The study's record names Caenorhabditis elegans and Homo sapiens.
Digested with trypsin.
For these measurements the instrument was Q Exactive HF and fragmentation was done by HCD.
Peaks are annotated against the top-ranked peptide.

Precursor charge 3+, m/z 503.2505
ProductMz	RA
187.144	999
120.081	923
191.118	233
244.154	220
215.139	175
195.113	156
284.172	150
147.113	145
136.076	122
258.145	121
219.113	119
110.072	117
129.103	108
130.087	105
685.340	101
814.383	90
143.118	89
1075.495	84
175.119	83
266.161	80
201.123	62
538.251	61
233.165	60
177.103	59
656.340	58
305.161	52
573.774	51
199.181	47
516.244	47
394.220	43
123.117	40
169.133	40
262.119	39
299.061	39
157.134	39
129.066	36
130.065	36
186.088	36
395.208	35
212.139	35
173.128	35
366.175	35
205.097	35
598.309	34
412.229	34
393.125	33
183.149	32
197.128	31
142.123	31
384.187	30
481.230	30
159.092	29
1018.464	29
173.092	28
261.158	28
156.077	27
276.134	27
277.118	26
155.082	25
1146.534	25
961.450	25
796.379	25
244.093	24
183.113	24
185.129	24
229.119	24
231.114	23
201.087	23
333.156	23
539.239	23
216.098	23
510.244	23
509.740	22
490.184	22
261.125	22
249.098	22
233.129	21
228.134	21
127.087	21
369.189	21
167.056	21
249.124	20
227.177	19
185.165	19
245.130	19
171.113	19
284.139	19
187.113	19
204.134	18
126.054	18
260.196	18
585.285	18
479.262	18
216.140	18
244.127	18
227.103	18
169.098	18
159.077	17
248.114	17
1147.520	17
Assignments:
187.144  a2
120.081  immonium F
191.118  FA-CO internal
215.139  b2
284.172  y2
147.113  y1
219.113  FA internal
110.072  immonium H
129.103  y1-H2O
130.087  y1-NH3
685.340  y5
814.383  y6
1075.495  y9
266.161  y2-H2O
538.251  y9(2+)
233.165  LF-CO internal
177.103  GF-CO internal
573.774  y10(2+)
394.220  y3-H2O
262.119  GGF internal
129.066  AG internal
186.088  AGG internal
395.208  y3-NH3
205.097  GF internal
598.309  y4
412.229  y3
197.128  b2-H2O
481.230  y7(2+)
159.092  immonium W
1018.464  y8
261.158  LF internal
276.134  FAG internal
277.118  FE internal
1146.534  y10
961.450  y7
796.379  y6-H2O
333.156  FAGG internal
539.239  SWQH internal
510.244  y8(2+) 13C
509.740  y8(2+)
249.124  FE-CO internal
216.140  b2 13C
Best hit: TLFAGGFESWQHK, near certain
Mods: none
Precursor mass error: +2.7 ppm
Bonds covered: 11 of 12
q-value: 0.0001
Species: Caenorhabditis elegans